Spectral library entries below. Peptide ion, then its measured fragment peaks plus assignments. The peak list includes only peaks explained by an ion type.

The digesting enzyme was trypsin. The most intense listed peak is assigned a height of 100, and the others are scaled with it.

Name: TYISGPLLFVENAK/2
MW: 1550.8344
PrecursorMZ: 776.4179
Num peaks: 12
237.13 59 a2
265.12 31 b2
443.23 17 y4-H2O
461.24 20 y4
560.30 33 y5
707.37 63 y6
820.46 29 y7
1013.55 28 y9-NH3
1030.59 38 y9
1087.62 45 y10
1174.65 100 y11
1287.74 37 y12
Match probability: 0.99

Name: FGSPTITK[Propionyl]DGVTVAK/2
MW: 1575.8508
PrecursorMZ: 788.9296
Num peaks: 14
317.22 5 y3
418.26 7 y4
574.35 16 y6
594.84 4 y11 2+
643.37 100 y12 2+
671.36 4 b13-H2O 2+
677.89 26 y13-H2O 2+
686.89 5 y13 2+
689.39 10 y7
712.39 8 internal PTITK[Propionyl]D
873.50 15 y8
974.56 48 y9
1087.64 13 y10
1188.67 11 y11
Match probability: 0.90